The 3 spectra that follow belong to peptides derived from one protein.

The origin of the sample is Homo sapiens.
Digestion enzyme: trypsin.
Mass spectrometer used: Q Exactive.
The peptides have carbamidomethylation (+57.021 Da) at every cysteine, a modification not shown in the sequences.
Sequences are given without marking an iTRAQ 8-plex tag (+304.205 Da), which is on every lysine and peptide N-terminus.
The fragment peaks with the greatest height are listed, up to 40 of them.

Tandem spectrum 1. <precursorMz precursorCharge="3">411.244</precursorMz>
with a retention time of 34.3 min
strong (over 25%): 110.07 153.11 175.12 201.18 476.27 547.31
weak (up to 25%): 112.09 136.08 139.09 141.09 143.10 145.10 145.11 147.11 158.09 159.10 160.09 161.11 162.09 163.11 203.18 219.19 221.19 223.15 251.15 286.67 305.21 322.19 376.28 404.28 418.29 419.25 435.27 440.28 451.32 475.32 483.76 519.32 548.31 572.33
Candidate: NGAIHIFR - high, 99%
Explained peaks: H immonium (110.07), R-17 immonium (112.09), y1-17 (158.09), y1 (175.12), int. IH-28 (223.15), int. IH (251.15), y4^2 (286.67), whole tag (305.21), y2 (322.19), b1 (419.25), y3 (435.27), b2 (476.27), a3 (519.32), b3 (547.31), y4 (572.33)

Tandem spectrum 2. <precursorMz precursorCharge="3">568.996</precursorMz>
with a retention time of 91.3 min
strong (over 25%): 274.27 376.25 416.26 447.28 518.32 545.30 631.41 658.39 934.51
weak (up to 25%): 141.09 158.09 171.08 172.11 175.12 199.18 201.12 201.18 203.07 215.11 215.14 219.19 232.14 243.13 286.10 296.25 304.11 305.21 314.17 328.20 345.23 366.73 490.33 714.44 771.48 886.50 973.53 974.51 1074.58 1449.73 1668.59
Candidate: AAAITSDILEALGR - high, 99%
Explained peaks: y1-17 (158.09), y1 (175.12), int. SD (203.07), y2-17 (215.11), int. IT (215.14), y2 (232.14), int. LE (243.13), int. TSD-18 (286.10), int. TSD (304.11), whole tag (305.21), int. LEA (314.17), y3-17 (328.20), y3 (345.23), b1 (376.25), y4 (416.26), b2 (447.28), a3 (490.33), b3 (518.32), y5 (545.30), b4 (631.41), y6 (658.39), y7 (771.48), y8 (886.50), b7 (934.51), y9 (973.53), y10 (1074.58)

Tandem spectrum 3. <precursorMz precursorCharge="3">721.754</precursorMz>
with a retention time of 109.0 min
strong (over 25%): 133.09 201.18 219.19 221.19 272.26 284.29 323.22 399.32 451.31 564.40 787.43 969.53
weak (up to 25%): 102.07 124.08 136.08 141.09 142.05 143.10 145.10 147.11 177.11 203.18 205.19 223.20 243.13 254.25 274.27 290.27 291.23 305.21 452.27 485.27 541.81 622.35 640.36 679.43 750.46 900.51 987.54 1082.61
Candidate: FSTFLSLLEAADLK - high, 99%
Explained peaks: whole tag (305.21), y1 (451.31), y2 (564.40), b3-18 (622.35), b3 (640.36), y3 (679.43), y4 (750.46), b4 (787.43), b5 (900.51), b6-18 (969.53), b6 (987.54), b7-18 (1082.61)

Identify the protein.
Periostin (POSTN, Q15063).

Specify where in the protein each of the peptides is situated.
AAAITSDILEALGR (252-265), NGAIHIFR (482-489), FSTFLSLLEAADLK (509-522).

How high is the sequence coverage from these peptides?
Coverage = 36/836 residues = 4%.